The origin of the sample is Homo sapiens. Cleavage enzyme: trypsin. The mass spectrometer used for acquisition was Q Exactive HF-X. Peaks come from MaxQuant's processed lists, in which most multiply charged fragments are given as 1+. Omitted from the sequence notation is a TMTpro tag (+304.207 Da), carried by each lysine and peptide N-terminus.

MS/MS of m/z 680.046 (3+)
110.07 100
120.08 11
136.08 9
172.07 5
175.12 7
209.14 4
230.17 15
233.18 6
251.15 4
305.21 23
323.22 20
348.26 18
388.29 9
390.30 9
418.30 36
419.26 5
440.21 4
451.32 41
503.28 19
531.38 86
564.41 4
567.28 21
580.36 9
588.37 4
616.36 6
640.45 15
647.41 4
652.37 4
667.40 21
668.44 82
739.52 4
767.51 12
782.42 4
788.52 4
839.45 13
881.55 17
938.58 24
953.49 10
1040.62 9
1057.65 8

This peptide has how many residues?
It contains 13 residues.

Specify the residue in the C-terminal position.
Lysine [K].

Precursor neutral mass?
2037.116 Da, from (m/z − 1.00728) × 3.

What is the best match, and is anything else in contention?
ILHVNGFNGDSEK
How sure: almost certain
Other possibilities: none found

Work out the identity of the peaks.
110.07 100 Imm-H
120.08 11 Imm-F
136.08 9 n/a
172.07 5 internal NG
175.12 7 n/a
209.14 4 n/a
230.17 15 n/a
233.18 6 n/a
251.15 4 internal LH
305.21 23 tag ion
323.22 20 n/a
348.26 18 n/a
388.29 9 n/a
390.30 9 a1
418.30 36 b1
419.26 5 n/a
440.21 4 n/a
451.32 41 y1
503.28 19 n/a
531.38 86 b2
564.41 4 n/a
567.28 21 n/a
580.36 9 y2
588.37 4 n/a
616.36 6 n/a
640.45 15 a3
647.41 4 n/a
652.37 4 n/a
667.40 21 y3
668.44 82 b3
739.52 4 a4
767.51 12 b4
782.42 4 y4
788.52 4 n/a
839.45 13 y5
881.55 17 b5
938.58 24 b6
953.49 10 y6
1040.62 9 n/a
1057.65 8 n/a

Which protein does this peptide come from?
Isoform Gnas-2 of Guanine nucleotide-binding protein G(s) subunit alpha isoforms short (GNAS, P63092-2), residues 62 to 74.

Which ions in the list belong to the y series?
y1, y2, y3, y4, y5 and y6.